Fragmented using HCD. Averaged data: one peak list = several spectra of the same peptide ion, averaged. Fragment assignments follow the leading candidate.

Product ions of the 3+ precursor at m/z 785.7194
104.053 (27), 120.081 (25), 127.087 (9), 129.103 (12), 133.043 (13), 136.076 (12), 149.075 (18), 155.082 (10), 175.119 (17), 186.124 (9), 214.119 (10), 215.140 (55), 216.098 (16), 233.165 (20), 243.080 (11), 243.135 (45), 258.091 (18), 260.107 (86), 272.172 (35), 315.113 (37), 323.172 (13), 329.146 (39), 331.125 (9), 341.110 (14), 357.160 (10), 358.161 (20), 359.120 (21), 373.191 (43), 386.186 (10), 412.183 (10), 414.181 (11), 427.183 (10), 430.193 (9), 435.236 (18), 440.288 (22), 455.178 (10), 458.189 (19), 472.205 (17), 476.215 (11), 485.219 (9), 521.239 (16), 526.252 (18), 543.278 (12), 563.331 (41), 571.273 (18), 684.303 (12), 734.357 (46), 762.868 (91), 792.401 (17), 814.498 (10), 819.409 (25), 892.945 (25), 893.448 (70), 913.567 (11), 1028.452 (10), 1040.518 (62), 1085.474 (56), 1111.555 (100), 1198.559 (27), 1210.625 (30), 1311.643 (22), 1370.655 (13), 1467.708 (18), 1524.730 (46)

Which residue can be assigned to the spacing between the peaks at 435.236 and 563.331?
The residue matching the gap of 128.095 is lysine (K), residue mass 128.095.

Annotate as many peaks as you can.
120.081: imm. F; 127.087: int. GP-CO; 133.043: imm. C(cam); 136.076: imm. Y; 155.082: int. GP; 175.119: y1; 186.124: int. NV-CO; 214.119: int. NV; 215.140: a2; 216.098: int. TN; 243.135: b2; 258.091: int. PC(cam); 260.107: int. C(cam)V; 272.172: y2; 315.113: int. GPC(cam); 329.146: int. DNV; 331.125: int. TND; 341.110: int. EDN-H2O; 357.160: int. PC(cam)V; 358.161: b3; 359.120: int. EDN; 414.181: int. GPC(cam)V; 435.236: y3; 455.178: b4-NH3; 458.189: int. EDNV; 472.205: b4; 476.215: int. DNVF; 521.239: int. NDKY; 543.278: a5; 563.331: y4; 571.273: b5; 734.357: y12++; 762.868: y13++; 792.401: y6; 819.409: y14++; 892.945: y15++; 893.448: y7; 1040.518: y8; 1111.555: y9; 1210.625: y10; 1370.655: y11; 1467.708: y12; 1524.730: y13

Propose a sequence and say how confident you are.
IEDNVFIGPC(cam)VAFTNDKYPR (confidence 0.99)

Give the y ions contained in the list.
y1, y2, y3, y4, y6, y7, y8, y9, y10, y11, y12, y13, y14 and y15.

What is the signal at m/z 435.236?
m/z 435.236 corresponds to y3, i.e. the last 3 residues (YPR), charge 1+.

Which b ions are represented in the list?
b2, b3, b4 and b5.